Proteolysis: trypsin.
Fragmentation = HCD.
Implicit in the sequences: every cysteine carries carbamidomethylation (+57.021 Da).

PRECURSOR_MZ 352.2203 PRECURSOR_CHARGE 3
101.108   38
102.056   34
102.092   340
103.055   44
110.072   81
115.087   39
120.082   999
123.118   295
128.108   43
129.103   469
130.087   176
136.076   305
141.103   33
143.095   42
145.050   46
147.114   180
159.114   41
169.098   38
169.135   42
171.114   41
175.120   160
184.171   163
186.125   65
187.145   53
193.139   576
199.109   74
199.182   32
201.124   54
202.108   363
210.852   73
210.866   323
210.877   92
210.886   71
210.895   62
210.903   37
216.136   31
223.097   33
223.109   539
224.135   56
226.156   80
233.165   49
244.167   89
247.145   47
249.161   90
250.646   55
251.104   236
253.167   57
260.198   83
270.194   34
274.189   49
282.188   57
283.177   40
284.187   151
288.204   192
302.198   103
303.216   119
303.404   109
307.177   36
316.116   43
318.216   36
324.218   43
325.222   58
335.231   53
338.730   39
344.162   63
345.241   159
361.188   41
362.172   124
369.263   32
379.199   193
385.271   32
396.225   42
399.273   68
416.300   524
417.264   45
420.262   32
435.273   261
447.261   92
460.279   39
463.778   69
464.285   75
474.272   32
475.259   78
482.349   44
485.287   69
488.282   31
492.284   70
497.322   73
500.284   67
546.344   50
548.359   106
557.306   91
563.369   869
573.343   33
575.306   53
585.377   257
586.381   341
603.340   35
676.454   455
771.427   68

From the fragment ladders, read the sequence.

Since the precursor at m/z 352.2203 has charge 3+, its neutral mass is 1053.639 Da.

Take water plus a proton (19.018) as the start and read the y series from the C-terminus:
y1 147.114: +128.096 = K
y2 303.216: +156.102 = R
y3 416.300: +113.084 = L/I
y4 563.369: +147.069 = F
y5 676.454: +113.085 = L/I
Whole peptide (MH+) minus the last y ion: 378.19 = an unread stretch

b ions in order from the N-terminus, measured from a proton (1.007):
b2 216.136: +215.129 = a gap (could be K + S, in either order)
b3 379.199: +163.063 = Y
b4 492.284: +113.085 = L/I

Combined: {215.129}YLFLRK. These steps give only the mass of each gap. Leu and Ile weigh the same, so both are written L.

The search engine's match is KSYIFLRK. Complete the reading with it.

215.129 = KS (calculated 215.127)
Whole peptide: calculated 1053.634 Da, measured 1053.639.

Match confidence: 99%
Matched peaks:
* 147.114 = y1
* 303.216 = y2
* 416.300 = y3
* 563.369 = y4
* 282.188 = y4²⁺
* 676.454 = y5
* 338.730 = y5²⁺
* 226.156 = y5³⁺
* 420.262 = y6²⁺
* 463.778 = y7²⁺
* 216.136 = b2
* 379.199 = b3
* 492.284 = b4
* 129.103 = y1-H2O
* 130.087 = y1-NH3
* 399.273 = y3-NH3
* 546.344 = y4-NH3
* 199.109 = b2-NH3
* 361.188 = b3-H2O
* 362.172 = b3-NH3
* 474.272 = b4-H2O
* 475.259 = b4-NH3
* 101.108 = a1
* 417.264 = internal FLR
* 120.082 = Imm-F
* 136.076 = Imm-Y